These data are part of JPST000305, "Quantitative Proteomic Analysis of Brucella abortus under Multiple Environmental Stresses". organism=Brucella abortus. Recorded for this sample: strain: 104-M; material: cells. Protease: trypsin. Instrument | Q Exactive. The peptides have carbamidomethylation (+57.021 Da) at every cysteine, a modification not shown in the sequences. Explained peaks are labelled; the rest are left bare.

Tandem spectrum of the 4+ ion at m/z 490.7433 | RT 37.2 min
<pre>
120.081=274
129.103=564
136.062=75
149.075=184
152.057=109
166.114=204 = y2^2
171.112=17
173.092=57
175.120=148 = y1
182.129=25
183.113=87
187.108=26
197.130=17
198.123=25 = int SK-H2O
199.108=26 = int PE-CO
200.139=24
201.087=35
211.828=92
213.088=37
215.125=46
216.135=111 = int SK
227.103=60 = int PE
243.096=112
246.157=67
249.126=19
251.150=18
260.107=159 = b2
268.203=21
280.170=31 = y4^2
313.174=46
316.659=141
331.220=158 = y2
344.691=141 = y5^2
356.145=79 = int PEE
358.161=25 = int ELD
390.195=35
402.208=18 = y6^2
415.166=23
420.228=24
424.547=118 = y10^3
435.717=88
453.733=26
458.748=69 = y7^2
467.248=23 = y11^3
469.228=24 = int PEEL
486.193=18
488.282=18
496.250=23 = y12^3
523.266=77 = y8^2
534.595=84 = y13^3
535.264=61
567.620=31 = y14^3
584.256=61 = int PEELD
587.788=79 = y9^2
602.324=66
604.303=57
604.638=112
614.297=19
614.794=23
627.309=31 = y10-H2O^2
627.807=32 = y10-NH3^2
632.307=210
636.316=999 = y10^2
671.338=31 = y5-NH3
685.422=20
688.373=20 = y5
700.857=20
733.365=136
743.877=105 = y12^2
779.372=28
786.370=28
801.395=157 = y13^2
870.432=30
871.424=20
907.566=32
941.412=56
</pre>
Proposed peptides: {"MQVDSKPEELDEIDRR": "99%"}
PTMs: none
Molecular formula: C80H134N24O31S
Monoisotopic mass: 1958.9368 Da
Precursor mass error: +3.7 ppm
Share of listed intensity explained: 49%
Backbone bonds with an ion: 13 of 15
Taxon: Brucella abortus
Order not fixed by the main ion series: M1-Q2, I13-D14